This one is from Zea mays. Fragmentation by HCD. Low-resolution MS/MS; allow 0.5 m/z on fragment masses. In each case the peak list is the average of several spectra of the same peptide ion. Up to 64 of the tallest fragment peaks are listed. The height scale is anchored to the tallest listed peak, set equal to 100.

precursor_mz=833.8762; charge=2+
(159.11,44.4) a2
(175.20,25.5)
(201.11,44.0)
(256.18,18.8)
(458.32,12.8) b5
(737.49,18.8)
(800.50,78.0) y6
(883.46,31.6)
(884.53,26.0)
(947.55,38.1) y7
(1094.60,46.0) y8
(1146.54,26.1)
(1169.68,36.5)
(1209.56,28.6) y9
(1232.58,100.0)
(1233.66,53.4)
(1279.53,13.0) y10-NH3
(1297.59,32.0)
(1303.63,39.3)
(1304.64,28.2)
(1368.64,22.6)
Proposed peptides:
1. VSLASDFM[Oxidation]YNQM[Oxidation]TK (confidence 0.90)
PTMs: oxidation on M8 and oxidation on M12
Calculated monoisotopic mass: 1665.7378 Da
Bond coverage: 4 of 13